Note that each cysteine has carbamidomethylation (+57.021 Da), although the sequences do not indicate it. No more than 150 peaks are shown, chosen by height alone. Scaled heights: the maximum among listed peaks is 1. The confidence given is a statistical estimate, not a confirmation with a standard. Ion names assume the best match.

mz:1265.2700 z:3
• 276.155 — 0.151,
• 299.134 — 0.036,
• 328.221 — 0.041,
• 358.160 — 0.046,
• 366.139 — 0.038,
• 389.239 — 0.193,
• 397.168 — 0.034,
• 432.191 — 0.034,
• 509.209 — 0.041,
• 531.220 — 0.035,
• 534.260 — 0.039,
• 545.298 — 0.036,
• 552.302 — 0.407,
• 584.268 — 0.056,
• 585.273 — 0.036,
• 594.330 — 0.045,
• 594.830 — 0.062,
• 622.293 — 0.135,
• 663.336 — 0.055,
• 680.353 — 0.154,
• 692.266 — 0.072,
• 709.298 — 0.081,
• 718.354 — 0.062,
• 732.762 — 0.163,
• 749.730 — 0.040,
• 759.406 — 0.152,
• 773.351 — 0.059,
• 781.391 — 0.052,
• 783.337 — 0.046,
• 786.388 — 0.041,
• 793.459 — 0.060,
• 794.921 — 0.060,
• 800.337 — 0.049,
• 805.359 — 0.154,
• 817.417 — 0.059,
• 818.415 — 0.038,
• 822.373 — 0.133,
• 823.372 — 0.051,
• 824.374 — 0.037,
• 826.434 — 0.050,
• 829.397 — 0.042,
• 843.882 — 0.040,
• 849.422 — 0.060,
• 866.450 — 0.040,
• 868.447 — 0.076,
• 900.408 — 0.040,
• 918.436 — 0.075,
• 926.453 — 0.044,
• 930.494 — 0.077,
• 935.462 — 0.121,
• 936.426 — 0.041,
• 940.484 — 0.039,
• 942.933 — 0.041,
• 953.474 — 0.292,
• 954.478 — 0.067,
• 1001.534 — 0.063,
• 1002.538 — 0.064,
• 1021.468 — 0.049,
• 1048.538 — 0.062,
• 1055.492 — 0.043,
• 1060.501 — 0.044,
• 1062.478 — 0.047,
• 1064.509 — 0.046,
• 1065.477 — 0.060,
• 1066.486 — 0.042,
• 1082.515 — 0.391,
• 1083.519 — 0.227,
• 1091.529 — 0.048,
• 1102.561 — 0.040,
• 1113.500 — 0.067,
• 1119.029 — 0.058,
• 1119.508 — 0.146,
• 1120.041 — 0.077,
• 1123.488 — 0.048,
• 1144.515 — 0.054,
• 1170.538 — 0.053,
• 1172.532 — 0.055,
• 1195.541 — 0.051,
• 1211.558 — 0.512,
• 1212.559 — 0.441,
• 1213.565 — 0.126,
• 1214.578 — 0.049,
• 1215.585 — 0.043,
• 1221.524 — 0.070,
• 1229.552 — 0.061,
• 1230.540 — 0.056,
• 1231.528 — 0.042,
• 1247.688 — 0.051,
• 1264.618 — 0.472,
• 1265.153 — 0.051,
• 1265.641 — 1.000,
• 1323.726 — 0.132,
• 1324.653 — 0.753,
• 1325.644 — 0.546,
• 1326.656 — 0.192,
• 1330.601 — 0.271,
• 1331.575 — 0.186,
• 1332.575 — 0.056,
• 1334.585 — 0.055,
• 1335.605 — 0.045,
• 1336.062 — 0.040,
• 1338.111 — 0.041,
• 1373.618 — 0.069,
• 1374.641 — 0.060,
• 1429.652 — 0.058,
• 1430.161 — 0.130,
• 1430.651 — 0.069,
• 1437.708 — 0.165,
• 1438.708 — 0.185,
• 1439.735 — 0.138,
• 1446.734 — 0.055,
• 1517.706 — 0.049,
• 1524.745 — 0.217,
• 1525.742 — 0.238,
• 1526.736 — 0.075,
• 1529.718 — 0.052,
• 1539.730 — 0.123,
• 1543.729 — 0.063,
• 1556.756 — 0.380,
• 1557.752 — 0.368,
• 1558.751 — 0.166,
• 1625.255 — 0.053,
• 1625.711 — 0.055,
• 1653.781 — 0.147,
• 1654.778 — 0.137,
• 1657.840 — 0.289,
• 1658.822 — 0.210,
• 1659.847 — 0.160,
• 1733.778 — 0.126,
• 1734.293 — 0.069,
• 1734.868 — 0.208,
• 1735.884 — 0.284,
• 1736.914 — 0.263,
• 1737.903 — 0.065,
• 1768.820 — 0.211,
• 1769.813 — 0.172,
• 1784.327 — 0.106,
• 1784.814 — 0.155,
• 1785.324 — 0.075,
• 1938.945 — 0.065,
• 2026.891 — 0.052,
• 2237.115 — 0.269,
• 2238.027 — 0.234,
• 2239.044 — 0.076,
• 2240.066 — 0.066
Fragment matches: {"276.155": "y2 +EK", "389.239": "y3 +L", "552.302": "y4 +Y", "680.353": "y5 +Q", "793.459": "y6 +L", "953.474": "y7 +C", "1082.515": "y8 +E", "1211.558": "y9 +E", "1324.653": "y10 +L", "1437.708": "y11 +I", "1524.745": "y12 +S", "1938.945": "y16", "2238.027": "y19 +PN[Deamidated]S", "1119.508": "y19++", "1338.111": "y23++", "1373.618": "y24++ +A", "1430.161": "y25++ +L", "1543.729": "y27++ +NI", "1625.255": "y28++ +Y", "1733.778": "y30++ +GC", "1784.327": "y31++ +T", "328.221": "b3 +LIT", "822.373": "b7", "935.462": "b8 +I", "1048.538": "b9 +L", "1556.756": "b14", "1653.781": "b15 +P", "1768.820": "b16 +N[Deamidated]", "663.336": "y5-NH3", "1064.509": "y8-H2O", "1065.477": "y8-NH3", "805.359": "b7-NH3", "918.436": "b8-NH3", "1102.561": "b10-NH3", "1539.730": "b14-NH3", "1062.478": "b20-NH3++", "1170.538": "b22-NH3++", "358.160": "internal-LDE", "432.191": "internal-ITGC", "531.220": "internal-ECLQ", "823.372": "b7 isotope", "824.374": "b7 2nd isotope", "954.478": "y7 isotope", "1066.486": "y8-NH3 isotope", "1083.519": "y8 isotope", "1212.559": "y9 isotope", "1213.565": "y9 2nd isotope", "1214.578": "y9 3rd isotope", "1430.651": "y25++ isotope", "1438.708": "y11 isotope", "1525.742": "y12 isotope", "1526.736": "y12 2nd isotope", "1557.752": "b14 isotope", "1558.751": "b14 2nd isotope", "1654.778": "b15 isotope", "1734.293": "y30++ isotope", "1769.813": "b16 isotope", "1784.814": "y31++ isotope", "1785.324": "y31++ 2nd isotope", "2239.044": "y19 isotope", "2240.066": "y19 2nd isotope"}
Proposed peptide: LITGCYNILANHADPN[Deamidated]SGLDESILEECLQYLEK
Chance of being right: 0.98
Share of listed intensity explained: 52%
Cleavages seen: 23 of 32
Order not fixed by the main ion series: G4-C5, N11-D14, G18-E21, E32-K33

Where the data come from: Taxon: Homo sapiens. Conditions of this sample: strain: OVISE; material: cultured cells; genotype: ARID1A mutant with tet-inducible wild-type ARID1A; treatment: vehicle (DMSO); time: 96 h; medium: RPMI 1640 with 10% fetal calf serum. enzyme=trypsin. The data were collected using HCD fragmentation.